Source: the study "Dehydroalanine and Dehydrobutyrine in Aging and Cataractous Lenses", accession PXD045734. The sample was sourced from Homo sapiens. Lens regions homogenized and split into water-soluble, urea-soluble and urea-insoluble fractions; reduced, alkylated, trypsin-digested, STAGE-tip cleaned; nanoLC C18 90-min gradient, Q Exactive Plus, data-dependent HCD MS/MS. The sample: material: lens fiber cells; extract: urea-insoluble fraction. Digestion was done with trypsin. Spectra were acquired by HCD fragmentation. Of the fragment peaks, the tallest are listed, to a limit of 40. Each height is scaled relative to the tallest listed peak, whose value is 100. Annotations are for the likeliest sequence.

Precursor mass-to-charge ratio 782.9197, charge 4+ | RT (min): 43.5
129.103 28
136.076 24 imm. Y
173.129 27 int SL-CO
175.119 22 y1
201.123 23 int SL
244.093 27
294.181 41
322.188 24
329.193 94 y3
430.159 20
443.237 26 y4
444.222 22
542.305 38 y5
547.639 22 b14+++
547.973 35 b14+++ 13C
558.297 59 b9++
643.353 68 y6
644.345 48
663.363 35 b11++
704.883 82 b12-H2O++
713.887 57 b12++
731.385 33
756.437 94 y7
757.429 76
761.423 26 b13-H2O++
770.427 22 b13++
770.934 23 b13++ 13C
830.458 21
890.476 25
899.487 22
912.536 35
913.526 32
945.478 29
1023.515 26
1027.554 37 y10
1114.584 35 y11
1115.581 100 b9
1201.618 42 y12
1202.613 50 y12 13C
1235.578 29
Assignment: [+57.0215]-KYRIPADVDPLTITSSLSSDGVLTVNGPR
Confidence in the match: very weak
Alternatives: KYRIPADVD[+57.0215]PLTITSSLSSDGVLTVNGPR, very weak; KYRIPAD[+57.0215]VDPLTITSSLSSDGVLTVNGPR, very weak
Measured neutral mass: 3127.650 Da